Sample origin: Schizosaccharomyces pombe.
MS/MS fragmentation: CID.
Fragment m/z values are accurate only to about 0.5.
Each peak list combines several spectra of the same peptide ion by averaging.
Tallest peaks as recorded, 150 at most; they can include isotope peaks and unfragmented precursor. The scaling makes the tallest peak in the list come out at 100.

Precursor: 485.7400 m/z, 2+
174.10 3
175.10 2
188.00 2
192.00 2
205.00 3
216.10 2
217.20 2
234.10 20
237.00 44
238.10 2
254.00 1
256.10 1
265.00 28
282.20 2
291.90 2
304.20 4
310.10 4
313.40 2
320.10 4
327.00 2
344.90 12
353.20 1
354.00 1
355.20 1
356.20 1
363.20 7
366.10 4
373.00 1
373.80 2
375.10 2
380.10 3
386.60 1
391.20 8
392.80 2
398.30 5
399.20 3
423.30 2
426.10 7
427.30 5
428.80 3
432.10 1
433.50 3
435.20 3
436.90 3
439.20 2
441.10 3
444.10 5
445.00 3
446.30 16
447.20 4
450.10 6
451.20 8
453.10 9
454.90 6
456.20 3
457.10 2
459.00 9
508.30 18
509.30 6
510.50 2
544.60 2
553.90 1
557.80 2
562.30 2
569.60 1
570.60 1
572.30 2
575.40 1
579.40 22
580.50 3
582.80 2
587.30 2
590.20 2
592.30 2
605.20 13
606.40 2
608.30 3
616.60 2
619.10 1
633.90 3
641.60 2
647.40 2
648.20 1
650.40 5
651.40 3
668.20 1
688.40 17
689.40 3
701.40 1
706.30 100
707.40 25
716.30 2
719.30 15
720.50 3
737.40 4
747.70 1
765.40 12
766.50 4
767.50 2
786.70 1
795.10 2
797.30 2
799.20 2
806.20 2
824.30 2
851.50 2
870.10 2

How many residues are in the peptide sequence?
8 amino acid residues.

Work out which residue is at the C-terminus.
The residue is lysine (K).

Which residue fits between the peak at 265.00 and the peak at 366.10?
With a residue mass of 101.05, threonine (T) matches the gap of 101.10.

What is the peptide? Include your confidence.
TYTEIESK (confidence 0.99)

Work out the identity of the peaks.
mz,ion
706.30,y6
237.00,a2
265.00,b2
707.40,y6 isotope
234.10,y2
688.40,y6-H2O
719.30,b6-H2O
605.20,y5
363.20,y3
737.40,b6
366.10,b3
608.30,b5
824.30,b7

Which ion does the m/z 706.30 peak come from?
What appears at m/z 706.30 is y6, namely the last 6 residues (TEIESK), charge 1+.